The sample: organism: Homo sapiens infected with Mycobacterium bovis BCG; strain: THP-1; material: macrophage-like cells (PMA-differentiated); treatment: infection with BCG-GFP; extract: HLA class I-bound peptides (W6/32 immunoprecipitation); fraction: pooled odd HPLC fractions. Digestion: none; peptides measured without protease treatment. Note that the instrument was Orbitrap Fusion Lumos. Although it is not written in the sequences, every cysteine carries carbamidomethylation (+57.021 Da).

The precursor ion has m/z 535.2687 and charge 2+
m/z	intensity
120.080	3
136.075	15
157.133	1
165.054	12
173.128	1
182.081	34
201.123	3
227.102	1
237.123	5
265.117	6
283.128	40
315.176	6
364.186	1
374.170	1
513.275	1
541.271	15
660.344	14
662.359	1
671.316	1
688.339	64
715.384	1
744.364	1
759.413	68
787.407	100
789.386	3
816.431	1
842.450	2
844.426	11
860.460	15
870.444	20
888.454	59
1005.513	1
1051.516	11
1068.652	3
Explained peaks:
* 120.080 = imm F
* 136.075 = imm Y
* 173.128 = internal VT-CO
* 182.081 = y1
* 201.123 = internal VT
* 227.102 = internal PE
* 265.117 = y2-H2O
* 283.128 = y2
* 315.176 = b3
* 364.186 = y3-H2O
* 374.170 = internal PEF
* 513.275 = a5
* 541.271 = b5
* 660.344 = a6
* 671.316 = b6-NH3
* 688.339 = b6
* 759.413 = a7
* 787.407 = b7
* 860.460 = a8
* 870.444 = b8-H2O
* 888.454 = b8
Proposed peptides:
1. TGRPEFVTY [99%]
Modifications: none
Chemical formula: C49H72N12O15
Theoretical neutral mass: 1068.5240 Da
Share of listed intensity explained: 90%
From protein: BCL-6 corepressor (BCOR, Q6W2J9)
Location: 708-716
Precursor neutral mass: 1068.523 Da
Order not shown by the fragments: T1-R3, P4-E5